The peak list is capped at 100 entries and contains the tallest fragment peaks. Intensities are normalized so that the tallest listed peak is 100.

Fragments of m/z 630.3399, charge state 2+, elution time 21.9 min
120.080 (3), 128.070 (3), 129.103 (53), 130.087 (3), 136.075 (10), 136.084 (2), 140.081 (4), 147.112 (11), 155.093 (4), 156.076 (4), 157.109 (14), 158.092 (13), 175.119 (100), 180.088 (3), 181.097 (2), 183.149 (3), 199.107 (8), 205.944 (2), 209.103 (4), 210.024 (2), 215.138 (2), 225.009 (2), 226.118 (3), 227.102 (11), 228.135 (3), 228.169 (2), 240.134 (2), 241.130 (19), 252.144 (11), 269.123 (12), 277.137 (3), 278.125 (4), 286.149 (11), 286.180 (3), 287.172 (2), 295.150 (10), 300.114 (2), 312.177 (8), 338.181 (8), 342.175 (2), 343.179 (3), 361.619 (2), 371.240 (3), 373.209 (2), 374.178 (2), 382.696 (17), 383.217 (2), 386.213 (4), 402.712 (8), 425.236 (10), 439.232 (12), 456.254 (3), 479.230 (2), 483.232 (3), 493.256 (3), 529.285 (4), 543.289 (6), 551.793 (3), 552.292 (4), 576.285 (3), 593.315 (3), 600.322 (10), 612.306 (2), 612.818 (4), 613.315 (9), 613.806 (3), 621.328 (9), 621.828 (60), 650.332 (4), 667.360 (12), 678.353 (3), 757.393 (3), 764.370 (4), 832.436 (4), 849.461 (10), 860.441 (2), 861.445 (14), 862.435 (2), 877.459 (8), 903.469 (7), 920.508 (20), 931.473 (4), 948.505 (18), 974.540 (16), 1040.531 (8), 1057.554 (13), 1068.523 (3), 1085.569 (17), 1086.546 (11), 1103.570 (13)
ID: REIGHGNLAHR
Conf.: 99%
Mods: none; Molecular formula: C52H86N22O15; Precursor error: +0.8 ppm; Protein: Polyribonucleotide nucleotidyltransferase (pnp, Q73NW1); Neutral mass: 1258.665 Da
Matched peaks:
y1 +R 175.119
y2 +H 312.177
y3 +A 383.217
y6 +GNL 667.360
y7++ +H 402.712
y8 +G 861.445
y9 +I 974.540
y10 +E 1103.570
y10++ 552.292
b2 +RE 286.149
b4 +IG 456.254
b5 +H 593.315
b6 +G 650.332
b7 +N 764.370
b7++ 382.696
b8 +L 877.459
b8++ 439.232
b9 +A 948.505
b10 +H 1085.569
b10++ 543.289
y1-H2O 157.109
y1-NH3 158.092
y2-NH3 295.150
y10-NH3 1086.546
b2-NH3 269.123
b5-NH3 576.285
b7-NH3++ 374.178
b8-NH3 860.441
b9-NH3 931.473
b10-NH3 1068.523
a3 371.240
a9 920.508
p-H2O++ 621.328
p-NH3++ 621.828
int AH 209.103
int NL 228.135

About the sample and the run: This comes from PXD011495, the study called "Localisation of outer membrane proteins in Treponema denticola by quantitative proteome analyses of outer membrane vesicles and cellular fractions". The specimen is from Treponema denticola ATCC 35405. Experimental condition: strain: ATCC 35405. Proteins were cut into peptides with trypsin. The measurements were made on Q Exactive.